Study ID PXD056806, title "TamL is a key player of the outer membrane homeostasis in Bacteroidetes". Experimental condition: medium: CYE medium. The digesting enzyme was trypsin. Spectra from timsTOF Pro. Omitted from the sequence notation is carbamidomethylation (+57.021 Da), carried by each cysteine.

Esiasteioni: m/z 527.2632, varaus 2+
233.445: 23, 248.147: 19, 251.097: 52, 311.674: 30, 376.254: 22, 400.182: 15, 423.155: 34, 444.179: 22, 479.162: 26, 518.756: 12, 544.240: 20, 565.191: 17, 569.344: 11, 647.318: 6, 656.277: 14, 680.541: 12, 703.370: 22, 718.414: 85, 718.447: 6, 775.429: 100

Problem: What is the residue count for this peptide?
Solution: Number of residues: 9.

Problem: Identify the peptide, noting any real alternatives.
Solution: DYGDNIKTK
Confidence: 99%

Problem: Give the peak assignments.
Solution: [(376.254, "y3"), (400.182, "internal-GDNI"), (518.756, "p-17^2"), (565.191, "b5"), (718.414, "y6"), (775.429, "y7")]

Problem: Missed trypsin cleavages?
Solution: The enzyme failed to cut after K7, giving a count of 1.

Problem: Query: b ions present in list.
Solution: b5.